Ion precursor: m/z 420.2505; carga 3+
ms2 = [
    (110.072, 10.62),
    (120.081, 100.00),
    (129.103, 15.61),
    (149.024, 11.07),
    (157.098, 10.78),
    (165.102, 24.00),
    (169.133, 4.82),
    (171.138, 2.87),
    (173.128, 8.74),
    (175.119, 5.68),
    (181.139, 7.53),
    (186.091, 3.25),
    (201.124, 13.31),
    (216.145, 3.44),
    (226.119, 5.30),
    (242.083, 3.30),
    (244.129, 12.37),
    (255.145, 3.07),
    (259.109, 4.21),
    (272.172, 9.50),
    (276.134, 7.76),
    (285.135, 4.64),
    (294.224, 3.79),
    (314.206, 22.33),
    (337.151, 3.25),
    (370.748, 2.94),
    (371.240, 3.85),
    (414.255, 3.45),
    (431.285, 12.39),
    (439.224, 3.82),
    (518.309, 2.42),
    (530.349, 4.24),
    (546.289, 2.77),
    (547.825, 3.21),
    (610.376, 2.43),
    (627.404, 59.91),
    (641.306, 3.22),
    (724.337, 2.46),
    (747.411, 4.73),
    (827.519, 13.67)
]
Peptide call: FQGVSLPVHLR[+6.0201]
ID confidence: very high, 99%
Other possibilities: none
Mods: a heavy SILAC label on R11 | Intensity explained: 76% | Protein: Large ribosomal subunit protein mL39 (MRPL39, Q9NYK5) | Position in protein: 297-307 | Order not fixed by the main ion series: F1-Q2, G3-V4
Marked peaks: 181.139 [y1] | 294.224 [y2] | 431.285 [y3] | 216.145 [y3++] | 530.349 [y4] | 627.404 [y5] | 314.206 [y5++] | 370.748 [y6++] | 827.519 [y7] | 276.134 [b2] | 610.376 [y5-NH3] | 547.825 [y10-NH3++] | 259.109 [b2-NH3] | 129.103 [int. GV-CO] | 157.098 [int. GV] | 173.128 [int. SL-CO] | 201.124 [int. SL] | 226.119 [int. GVS-H2O] | 244.129 [int. GVS] | 110.072 [immonium H] | 120.081 [immonium F]

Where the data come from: Taxonomy: Homo sapiens. Conditions of this sample: strain: SNU-1; material: cells; health: stomach cancer; fraction: fraction 7. Digestion protease: trypsin. Data were collected with HCD fragmentation on Q Exactive.